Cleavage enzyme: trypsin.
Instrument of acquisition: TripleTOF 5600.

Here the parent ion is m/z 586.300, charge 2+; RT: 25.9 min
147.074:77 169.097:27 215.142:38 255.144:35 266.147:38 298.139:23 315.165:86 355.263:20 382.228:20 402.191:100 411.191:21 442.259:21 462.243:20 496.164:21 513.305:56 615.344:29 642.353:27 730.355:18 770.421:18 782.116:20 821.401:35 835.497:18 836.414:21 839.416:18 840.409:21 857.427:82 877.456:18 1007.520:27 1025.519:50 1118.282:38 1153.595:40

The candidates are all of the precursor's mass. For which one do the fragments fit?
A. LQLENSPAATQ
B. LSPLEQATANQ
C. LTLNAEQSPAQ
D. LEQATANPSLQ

C

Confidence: very high
Ions assigned: 402.191 (y4), 315.165 (y3), 857.427 (b8), 147.074 (y1), 513.305 (b5), 1025.519 (b10), 215.142 (b2), 642.353 (b6), 169.097 (int(PA)), 1007.520 (b10-H2O), 298.139 (y3-NH3), 442.259 (b4), 840.409 (b8-NH3), 839.416 (b8-H2O)